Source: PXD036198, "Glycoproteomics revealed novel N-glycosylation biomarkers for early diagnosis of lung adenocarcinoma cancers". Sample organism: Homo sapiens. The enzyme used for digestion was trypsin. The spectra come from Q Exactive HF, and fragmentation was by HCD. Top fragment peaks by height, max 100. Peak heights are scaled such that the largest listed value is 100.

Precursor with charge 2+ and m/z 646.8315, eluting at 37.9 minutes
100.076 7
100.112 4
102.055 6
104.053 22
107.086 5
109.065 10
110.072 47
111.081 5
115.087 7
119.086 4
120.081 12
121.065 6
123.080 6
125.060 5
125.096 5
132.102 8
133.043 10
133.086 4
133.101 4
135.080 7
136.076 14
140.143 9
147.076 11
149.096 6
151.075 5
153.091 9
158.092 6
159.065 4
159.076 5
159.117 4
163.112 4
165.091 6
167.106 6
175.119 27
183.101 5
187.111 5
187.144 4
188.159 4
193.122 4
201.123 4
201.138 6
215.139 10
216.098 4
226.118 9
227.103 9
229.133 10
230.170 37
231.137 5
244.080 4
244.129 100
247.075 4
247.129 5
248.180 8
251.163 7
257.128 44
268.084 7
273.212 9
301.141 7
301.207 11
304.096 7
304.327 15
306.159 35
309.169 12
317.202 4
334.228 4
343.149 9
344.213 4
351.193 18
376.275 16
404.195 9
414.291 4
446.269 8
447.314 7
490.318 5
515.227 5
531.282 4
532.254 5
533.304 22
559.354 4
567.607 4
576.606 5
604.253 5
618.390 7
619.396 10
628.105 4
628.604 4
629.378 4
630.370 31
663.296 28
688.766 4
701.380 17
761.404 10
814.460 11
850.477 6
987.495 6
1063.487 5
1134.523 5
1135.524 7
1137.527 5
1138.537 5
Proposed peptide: [+229.1629]-ALTDMPQ[+0.9840]MR - very high
PTMs: a TMT 6/10/11-plex tag on the N-terminus and deamidation on Q7 | Formula: C51[13C]4H94N13[15N]O17S2 | Calculated mass: 1291.6467 Da | Precursor error: +1.3 ppm | Share of listed intensity explained: 24%
Peaks accounted for: {"Imm-M": 104.053, "y1-NH3": 158.092, "y1": 175.119, "cleaved tag": 230.170, "a1": 273.212, "b1": 301.207, "y2": 306.159, "b2": 414.291, "y4-NH3": 515.227, "y4": 532.254, "b4": 630.370, "y5": 663.296, "b5": 761.404, "b7": 987.495}